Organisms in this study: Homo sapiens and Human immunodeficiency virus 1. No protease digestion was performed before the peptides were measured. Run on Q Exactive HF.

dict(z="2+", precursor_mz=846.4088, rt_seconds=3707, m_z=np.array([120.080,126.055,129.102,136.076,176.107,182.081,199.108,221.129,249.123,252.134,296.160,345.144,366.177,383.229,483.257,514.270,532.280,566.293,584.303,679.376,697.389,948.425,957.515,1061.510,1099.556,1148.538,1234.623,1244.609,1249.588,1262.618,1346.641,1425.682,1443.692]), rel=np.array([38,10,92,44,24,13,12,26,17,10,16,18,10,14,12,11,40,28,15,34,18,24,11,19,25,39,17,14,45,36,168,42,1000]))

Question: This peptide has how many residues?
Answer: It has 15 residues.

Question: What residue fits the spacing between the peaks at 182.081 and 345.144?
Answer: Taking the difference yields 163.063, in agreement with tyrosine (Y), residue mass 163.063.

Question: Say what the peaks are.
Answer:
* 182.081 = y1
* 345.144 = y2
* 948.425 = y8
* 1061.510 = y9
* 1148.538 = y10
* 1249.588 = y11
* 1346.641 = y12
* 1443.692 = y13
* 249.123 = b2
* 1425.682 = y13-H2O
* 221.129 = a2
* 199.108 = int(TP)
* 296.160 = int(TPP)
* 120.080 = imm F
* 136.076 = imm Y

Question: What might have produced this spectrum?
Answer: FTPPTSLTRAGMSYY
Match probability: 99%

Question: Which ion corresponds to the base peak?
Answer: What appears at m/z 1443.692 is y13, namely the last 13 residues (PPTSLTRAGMSYY), charge 1+.